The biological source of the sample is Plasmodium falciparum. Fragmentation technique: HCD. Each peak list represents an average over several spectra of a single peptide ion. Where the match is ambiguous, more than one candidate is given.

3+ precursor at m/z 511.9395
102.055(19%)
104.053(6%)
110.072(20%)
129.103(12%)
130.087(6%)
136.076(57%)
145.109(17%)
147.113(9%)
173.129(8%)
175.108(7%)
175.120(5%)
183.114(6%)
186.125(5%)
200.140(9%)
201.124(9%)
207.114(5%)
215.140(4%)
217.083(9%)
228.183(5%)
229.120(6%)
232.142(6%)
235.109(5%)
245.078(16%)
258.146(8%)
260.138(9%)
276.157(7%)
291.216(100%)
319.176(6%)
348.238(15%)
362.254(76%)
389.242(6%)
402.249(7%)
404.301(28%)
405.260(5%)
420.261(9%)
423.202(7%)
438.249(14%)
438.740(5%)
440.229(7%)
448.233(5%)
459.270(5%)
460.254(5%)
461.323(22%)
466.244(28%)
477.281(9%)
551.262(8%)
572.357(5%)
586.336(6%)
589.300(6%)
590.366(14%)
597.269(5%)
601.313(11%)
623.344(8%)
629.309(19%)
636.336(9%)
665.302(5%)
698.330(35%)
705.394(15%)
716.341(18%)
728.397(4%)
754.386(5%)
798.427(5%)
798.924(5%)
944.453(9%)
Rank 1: [iTRAQ4plex]-SSFYSIDEVAK[iTRAQ4plex] 0.99
Calculated mass: 1532.7966 Da; Bond coverage: 10 of 10; Stretches of unproven order: none
Peak annotations:
102.055(19%) imm. E
104.053(6%) ?
110.072(20%) ?
129.103(12%) ?
130.087(6%) ?
136.076(57%) imm. Y
145.109(17%) tag ion
147.113(9%) ?
173.129(8%) internal-SI-CO
175.108(7%) ?
175.120(5%) ?
183.114(6%) internal-SI-H2O
186.125(5%) ?
200.140(9%) ?
201.124(9%) internal-SI
207.114(5%) internal-SF-CO
215.140(4%) ?
217.083(9%) internal-DE-CO
228.183(5%) ?
229.120(6%) internal-ID
232.142(6%) b1+
235.109(5%) internal-SF
245.078(16%) internal-DE
258.146(8%) ?
260.138(9%) ?
276.157(7%) ?
291.216(100%) y1+
319.176(6%) b2+
348.238(15%) ?
362.254(76%) y2+
389.242(6%) ?
402.249(7%) ?
404.301(28%) ?
405.260(5%) ?
420.261(9%) ?
423.202(7%) ?
438.249(14%) a3+
438.740(5%) ?
440.229(7%) ?
448.233(5%) b3-H2O+
459.270(5%) ?
460.254(5%) ?
461.323(22%) y3+
466.244(28%) b3+
477.281(9%) ?
551.262(8%) ?
572.357(5%) y4-H2O+
586.336(6%) ?
589.300(6%) ?
590.366(14%) y4+
597.269(5%) ?
601.313(11%) a4+
623.344(8%) ?
629.309(19%) b4+
636.336(9%) ?
665.302(5%) ?
698.330(35%) b5-H2O+
705.394(15%) y5+
716.341(18%) b5+
728.397(4%) ?
754.386(5%) ?
798.427(5%) ?
798.924(5%) ?
944.453(9%) b7+